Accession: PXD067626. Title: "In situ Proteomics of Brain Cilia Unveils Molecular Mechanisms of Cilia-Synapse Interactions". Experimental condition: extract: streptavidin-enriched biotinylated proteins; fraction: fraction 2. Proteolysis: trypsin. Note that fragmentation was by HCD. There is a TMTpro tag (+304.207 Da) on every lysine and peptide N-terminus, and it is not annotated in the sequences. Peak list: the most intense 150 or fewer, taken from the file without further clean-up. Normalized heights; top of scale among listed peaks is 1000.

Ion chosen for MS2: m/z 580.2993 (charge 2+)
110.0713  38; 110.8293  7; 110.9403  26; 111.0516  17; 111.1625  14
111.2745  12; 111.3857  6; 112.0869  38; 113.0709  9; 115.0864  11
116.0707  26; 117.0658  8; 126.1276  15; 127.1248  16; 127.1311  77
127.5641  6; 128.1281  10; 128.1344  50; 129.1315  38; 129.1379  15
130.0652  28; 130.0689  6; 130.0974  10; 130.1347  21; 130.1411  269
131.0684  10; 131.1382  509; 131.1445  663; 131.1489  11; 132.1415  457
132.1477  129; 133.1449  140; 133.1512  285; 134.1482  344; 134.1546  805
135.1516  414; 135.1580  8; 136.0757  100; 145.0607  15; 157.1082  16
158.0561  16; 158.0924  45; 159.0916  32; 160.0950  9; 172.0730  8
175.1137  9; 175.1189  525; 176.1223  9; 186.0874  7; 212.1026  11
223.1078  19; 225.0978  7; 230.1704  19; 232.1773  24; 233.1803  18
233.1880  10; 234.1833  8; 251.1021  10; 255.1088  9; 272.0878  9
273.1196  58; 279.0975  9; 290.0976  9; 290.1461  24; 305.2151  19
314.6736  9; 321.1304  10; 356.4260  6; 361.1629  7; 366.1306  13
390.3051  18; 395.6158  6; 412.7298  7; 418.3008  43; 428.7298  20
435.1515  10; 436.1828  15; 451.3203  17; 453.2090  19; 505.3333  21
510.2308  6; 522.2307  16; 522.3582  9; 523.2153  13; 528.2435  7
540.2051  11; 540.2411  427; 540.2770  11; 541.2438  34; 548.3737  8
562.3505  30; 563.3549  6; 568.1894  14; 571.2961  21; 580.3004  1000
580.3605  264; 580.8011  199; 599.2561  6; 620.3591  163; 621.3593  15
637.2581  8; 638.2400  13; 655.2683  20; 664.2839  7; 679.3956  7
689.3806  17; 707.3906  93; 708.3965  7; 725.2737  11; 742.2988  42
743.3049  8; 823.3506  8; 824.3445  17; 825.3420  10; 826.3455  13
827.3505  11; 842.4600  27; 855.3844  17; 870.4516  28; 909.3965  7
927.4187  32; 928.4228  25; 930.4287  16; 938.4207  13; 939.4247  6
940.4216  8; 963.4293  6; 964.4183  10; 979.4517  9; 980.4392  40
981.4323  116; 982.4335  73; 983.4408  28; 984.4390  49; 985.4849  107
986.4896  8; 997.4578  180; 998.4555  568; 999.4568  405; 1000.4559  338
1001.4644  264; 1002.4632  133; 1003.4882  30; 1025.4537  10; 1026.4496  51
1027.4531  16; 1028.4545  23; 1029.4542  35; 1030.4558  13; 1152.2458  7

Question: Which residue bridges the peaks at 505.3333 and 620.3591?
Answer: The peaks are 115.0258 apart, matching aspartate (D) with residue mass 115.0269.

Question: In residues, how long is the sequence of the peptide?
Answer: Residues: 7.

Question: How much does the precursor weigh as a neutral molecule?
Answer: The neutral mass is 1158.584 Da, from (m/z − 1.00728) × 2.

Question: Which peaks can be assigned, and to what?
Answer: 112.0869 [imm. R-NH3], 126.1276 [tag reporter], 127.1248 [tag reporter], 127.1311 [tag reporter], 128.1281 [tag reporter], 128.1344 [tag reporter], 129.1315 [tag reporter], 129.1379 [tag reporter], 130.1347 [tag reporter], 130.1411 [tag reporter], 131.1382 [tag reporter], 131.1445 [tag reporter], 131.1489 [tag reporter], 132.1415 [tag reporter], 132.1477 [tag reporter], 133.1449 [tag reporter], 133.1512 [tag reporter], 134.1482 [tag reporter], 134.1546 [tag reporter], 135.1516 [tag reporter], 135.1580 [tag reporter], 136.0757 [imm. Y], 157.1082 [y1-H2O+], 158.0924 [y1-NH3+], 175.1189 [y1+], 176.1223 [y1+ isotope], 223.1078 [int(SY-CO)], 251.1021 [int(SY)], 272.0878 [int(SDS-H2O)], 273.1196 [y2-NH3+], 279.0975 [int(YD)], 290.0976 [int(SDS)], 290.1461 [y2+], 305.2151 [intact tag], 366.1306 [int(DSY)], 390.3051 [a1+], 418.3008 [b1+], 436.1828 [y3-NH3+], 453.2090 [y3+], 505.3333 [b2+], 522.2307 [y4-H2O+], 523.2153 [y4-NH3+], 540.2411 [y4+], 541.2438 [y4+ isotope], 571.2961 [p-H2O++], 580.3004 [p++], 580.8011 [p++ isotope], 620.3591 [b3+], 621.3593 [b3+ isotope], 637.2581 [y5-H2O+], 638.2400 [y5-NH3+], 655.2683 [y5+], 679.3956 [a4+], 689.3806 [b4-H2O+], 707.3906 [b4+], 708.3965 [b4+ isotope], 725.2737 [y6-NH3+], 742.2988 [y6+], 743.3049 [y6+ isotope], 842.4600 [a5+], 870.4516 [b5+], 985.4849 [b6+], 986.4896 [b6+ isotope]

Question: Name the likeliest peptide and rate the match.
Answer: LSDSYDR - near certain